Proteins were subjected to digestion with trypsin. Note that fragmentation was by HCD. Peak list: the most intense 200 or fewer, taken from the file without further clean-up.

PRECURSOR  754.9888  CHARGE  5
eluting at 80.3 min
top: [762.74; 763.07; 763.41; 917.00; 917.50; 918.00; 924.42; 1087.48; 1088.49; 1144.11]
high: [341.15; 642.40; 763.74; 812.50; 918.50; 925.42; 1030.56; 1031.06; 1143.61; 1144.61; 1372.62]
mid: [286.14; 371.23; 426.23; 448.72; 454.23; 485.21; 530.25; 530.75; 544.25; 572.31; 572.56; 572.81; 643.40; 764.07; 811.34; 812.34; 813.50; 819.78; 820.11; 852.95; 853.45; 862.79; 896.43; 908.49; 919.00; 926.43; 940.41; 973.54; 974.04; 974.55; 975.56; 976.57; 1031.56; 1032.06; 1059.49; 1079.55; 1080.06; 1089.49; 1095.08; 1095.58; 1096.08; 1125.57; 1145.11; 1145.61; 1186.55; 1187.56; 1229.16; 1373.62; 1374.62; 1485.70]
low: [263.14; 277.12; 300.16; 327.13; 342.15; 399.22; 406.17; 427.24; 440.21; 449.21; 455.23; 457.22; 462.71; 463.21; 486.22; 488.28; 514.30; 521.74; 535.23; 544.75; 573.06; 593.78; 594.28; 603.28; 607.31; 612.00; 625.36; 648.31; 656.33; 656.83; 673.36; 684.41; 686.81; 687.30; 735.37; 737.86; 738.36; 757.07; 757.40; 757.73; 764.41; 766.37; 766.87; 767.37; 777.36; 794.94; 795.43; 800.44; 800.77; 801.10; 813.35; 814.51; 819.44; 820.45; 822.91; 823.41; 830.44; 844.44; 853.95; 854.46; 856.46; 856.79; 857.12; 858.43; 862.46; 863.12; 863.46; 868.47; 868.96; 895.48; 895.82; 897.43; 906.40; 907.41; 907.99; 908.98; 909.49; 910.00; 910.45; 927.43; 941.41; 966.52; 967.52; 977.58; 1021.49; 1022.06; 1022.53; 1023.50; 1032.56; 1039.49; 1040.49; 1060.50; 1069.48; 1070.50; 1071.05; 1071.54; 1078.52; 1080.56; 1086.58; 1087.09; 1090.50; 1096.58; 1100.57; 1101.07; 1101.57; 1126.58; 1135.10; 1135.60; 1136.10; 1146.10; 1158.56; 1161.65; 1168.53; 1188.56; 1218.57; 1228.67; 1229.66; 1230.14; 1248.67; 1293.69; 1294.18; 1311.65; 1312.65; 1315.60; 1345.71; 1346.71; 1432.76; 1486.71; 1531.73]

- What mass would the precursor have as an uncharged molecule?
  The m/z less the proton mass (1.00728), all multiplied by 5, is 3769.908 Da.

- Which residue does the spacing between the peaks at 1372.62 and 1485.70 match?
  Delta = 113.08; match: leucine or isoleucine (L/I) (residue mass 113.08).

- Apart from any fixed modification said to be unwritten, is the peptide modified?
  No, none to report.

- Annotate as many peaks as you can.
  917.50 y15 2+ 13C
917.00 y15 2+
763.07 y19 3+ 13C
1087.48 b9
1144.11 y19 2+ 13C
762.74 y19 3+
918.00 y15 2+ 13C2
924.42 b8
1088.49 b9 13C
763.41 y19 3+ 13C2
1143.61 y19 2+
1144.61 y19 2+ 13C2
812.50 y7
1031.06 y17 2+ 13C
925.42 b8 13C
341.15 int(PEN)
642.40 y5
763.74 y19 3+ 13C3
1030.56 y17 2+
1372.62 b12
918.50 y15 2+ 13C3
1145.11 y19 2+ 13C3
811.34 b7
1031.56 y17 2+ 13C2
1089.49 b9 13C2
1186.55 b10
975.56 y8
1373.62 b12 13C
286.14 int(VEG)
454.23 int(LPEN)
813.50 y7 13C
1095.58 y18 2+ 13C
1187.56 b10 13C
1095.08 y18 2+
973.54 y16 2+
974.04 y16 2+ 13C
572.81 y9-NH3 2+
926.43 b8 13C2
1059.49 a9
485.21 b4
1096.08 y18 2+ 13C2
643.40 y5 13C
812.34 b7 13C
976.57 y8 13C
1032.06 y17 2+ 13C3
544.25 b9 2+
1374.62 b12 13C2
908.49 y15-NH3 2+
896.43 a8
1229.16 y21 2+ 13C
371.23 y3-H2O
820.11 y21 3+ 13C2
819.78 y21 3+ 13C
862.79 y22 3+ 13C
1485.70 b13
863.12 y22 3+ 13C2
800.44 y20 3+
1060.50 a9 13C
342.15 int(PEN) 13C
1188.56 b10 13C2
1096.58 y18 2+ 13C3
544.75 b9 2+ 13C
1229.66 y21 2+ 13C2
908.98 y15-NH3 2+ 13C
862.46 y22 3+
800.77 y20 3+ 13C
457.22 a4
1228.67 y21 2+
1090.50 b9 13C3
593.78 b10 2+
801.10 y20 3+ 13C2
814.51 y7 13C2
455.23 int(LPEN) 13C
462.71 b8 2+
686.81 b12 2+
263.14 int(YV)
406.17 b7 2+
897.43 a8 13C
819.44 y21 3+
1486.71 b13 13C
906.40 b8-H2O
1161.65 y9
1135.60 y19-NH3 2+ 13C
327.13 int(PND)
594.28 b10 2+ 13C
907.99 y15-H2O 2+
300.16 int(EGL)
488.28 y8 2+
895.82 y23 3+ 13C
1315.60 b11
863.46 y22 3+ 13C3
977.58 y8 13C2
907.41 b8-H2O 13C
1069.48 b9-H2O
794.94 y13 2+
1248.67 y10
440.21 int(PNDL)
909.49 y15-NH3 2+ 13C2
603.28 int(PNDLY)
868.47 y14 2+
673.36 y11 2+
927.43 b8 13C3
1136.10 y19-NH3 2+ 13C2
1022.06 y17-NH3 2+
820.45 y21 3+ 13C3
463.21 b8 2+ 13C
277.12 b2
910.00 y15-NH3 2+ 13C3
1135.10 y19-NH3 2+
1158.56 a10
486.22 b4 13C
895.48 y23 3+
1432.76 y12
399.22 int(VEGL)
625.36 y5-NH3
813.35 b7 13C2

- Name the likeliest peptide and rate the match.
  FEAHPNDLYVEGLPENIPFRSPSWYGIPRLEK
Confidence: 99%

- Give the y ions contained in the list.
  y5, y7, y8, y9, y10, y11, y12, y13, y14, y15, y16, y17, y18, y19, y20, y21, y22 and y23.